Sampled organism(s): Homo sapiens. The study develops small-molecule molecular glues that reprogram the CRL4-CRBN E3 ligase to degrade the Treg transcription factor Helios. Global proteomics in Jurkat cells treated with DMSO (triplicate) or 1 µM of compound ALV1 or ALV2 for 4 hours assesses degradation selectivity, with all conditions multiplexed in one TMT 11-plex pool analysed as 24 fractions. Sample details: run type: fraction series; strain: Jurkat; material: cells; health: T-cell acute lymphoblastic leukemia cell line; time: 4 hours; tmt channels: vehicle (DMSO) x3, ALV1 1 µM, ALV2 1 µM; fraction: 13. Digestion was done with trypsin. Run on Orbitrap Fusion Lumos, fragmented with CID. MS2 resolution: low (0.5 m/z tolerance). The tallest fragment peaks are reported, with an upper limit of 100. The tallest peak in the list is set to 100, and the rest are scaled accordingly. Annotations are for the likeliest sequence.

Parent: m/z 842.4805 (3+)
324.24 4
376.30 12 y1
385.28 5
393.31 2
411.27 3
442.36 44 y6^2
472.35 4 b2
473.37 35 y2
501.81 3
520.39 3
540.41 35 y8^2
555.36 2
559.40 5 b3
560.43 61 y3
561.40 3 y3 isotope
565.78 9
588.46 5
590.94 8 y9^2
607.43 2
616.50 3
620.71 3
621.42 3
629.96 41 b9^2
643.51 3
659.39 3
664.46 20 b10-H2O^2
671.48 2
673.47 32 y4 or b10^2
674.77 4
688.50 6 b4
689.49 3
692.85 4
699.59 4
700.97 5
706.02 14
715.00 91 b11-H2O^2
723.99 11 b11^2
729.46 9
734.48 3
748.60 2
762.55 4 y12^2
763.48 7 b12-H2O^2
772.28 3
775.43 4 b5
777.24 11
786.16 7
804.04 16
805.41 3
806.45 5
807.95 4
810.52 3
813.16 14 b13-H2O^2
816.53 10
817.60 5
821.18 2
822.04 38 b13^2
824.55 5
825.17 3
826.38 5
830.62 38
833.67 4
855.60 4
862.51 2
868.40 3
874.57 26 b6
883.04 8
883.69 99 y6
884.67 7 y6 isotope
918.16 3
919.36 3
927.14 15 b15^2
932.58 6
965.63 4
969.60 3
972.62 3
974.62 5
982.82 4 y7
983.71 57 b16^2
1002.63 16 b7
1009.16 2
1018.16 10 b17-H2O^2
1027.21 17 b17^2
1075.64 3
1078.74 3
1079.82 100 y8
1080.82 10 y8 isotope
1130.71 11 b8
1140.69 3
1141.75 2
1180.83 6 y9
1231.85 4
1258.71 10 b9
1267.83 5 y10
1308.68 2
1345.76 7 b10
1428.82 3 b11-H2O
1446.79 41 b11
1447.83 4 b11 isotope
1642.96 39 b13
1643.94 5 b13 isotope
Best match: (+229.16)-ELSESVQQQSTPVPLISPK(+229.16)
Conf.: 99%
Alternatives: nothing close
Chemical formula: C106[13C]8H191N25[15N]2O36 | Calculated mass: 2524.4154 Da | Mass error: +1.7 ppm | Bonds covered: 16 of 18 | Species: Homo sapiens